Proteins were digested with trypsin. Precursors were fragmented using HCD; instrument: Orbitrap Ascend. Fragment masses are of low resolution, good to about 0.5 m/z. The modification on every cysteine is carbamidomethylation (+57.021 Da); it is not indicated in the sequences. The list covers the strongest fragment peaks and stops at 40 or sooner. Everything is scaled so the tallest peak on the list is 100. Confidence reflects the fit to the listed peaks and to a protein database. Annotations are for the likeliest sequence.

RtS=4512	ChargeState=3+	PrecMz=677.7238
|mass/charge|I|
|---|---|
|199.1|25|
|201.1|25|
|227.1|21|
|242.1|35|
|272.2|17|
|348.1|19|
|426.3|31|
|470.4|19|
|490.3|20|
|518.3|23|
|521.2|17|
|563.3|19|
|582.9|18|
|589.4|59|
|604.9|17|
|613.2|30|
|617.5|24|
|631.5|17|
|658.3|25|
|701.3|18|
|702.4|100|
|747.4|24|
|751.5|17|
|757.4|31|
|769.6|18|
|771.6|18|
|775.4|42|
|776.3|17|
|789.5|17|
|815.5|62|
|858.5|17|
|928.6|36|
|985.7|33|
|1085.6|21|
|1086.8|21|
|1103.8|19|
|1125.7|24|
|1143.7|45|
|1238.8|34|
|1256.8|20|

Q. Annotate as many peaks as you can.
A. 242.1 is y2 | 426.3 is y4 | 589.4 is y5 | 702.4 is y6 | 815.5 is y7 | 928.6 is y8 | 985.7 is y9 | 1143.7 is y11 | 1256.8 is y12 | 775.4 is b8 | 1125.7 is y11-H2O | 658.3 is b7-H2O | 757.4 is b8-H2O | 1085.6 is b12-H2O | 747.4 is a8 | 776.3 is b8 isotope

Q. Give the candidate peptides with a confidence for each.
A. TGVTGPYVLGTGLILYALSK[+8.0142], very strong, 99%

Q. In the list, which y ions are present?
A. y2, y4, y5, y6, y7, y8, y9, y11 and y12.

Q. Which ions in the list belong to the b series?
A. b8.